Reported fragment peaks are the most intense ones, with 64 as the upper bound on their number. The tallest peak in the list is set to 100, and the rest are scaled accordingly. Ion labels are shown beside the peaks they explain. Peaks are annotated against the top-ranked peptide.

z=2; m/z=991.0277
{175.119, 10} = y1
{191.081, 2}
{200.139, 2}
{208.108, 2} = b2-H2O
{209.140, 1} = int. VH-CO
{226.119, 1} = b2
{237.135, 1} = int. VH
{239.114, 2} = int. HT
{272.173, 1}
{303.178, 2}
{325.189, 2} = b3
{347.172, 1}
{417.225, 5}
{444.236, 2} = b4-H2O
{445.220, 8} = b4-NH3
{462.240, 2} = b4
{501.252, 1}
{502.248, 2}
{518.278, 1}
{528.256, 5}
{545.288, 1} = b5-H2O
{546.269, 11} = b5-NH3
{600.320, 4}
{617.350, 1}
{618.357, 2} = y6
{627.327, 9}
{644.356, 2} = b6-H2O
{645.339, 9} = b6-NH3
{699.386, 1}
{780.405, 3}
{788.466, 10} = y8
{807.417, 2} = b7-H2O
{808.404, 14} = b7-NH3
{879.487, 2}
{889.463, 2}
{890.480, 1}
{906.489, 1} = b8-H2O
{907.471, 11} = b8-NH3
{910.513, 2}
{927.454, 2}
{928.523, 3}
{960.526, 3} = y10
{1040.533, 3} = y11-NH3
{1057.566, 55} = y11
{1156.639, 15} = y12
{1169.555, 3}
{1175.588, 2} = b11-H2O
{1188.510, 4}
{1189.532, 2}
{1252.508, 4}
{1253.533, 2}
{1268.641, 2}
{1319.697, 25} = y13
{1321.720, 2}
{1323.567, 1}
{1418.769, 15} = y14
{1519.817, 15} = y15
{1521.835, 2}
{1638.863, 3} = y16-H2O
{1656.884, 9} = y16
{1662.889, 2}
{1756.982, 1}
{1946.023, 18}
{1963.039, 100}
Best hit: QPVHTVYVPGDAVTAGTIR [very strong]
PTMs: none | Backbone bonds with an ion: 11 of 18 | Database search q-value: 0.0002 | From protein: Aldolase (SRIMR7_34790, A0ABY3ZD56) | Residues: 42-60 | Protein's organism: Streptomyces rimosus | Neutral mass: 1980.041 Da | Residues the ladder does not order: Q1-P2, G10-D11, A12-V13, T14-I18

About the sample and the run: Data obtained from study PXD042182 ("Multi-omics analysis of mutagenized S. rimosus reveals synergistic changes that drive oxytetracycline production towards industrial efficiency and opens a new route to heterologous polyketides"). Species sampled: Streptomyces rimosus subsp. rimosus. Sample conditions: material: cells. The digestion used trypsin. The data come from Q Exactive HF. These are deconvoluted peaks, so an ion of higher charge, the precursor included, can appear at its 1+ m/z.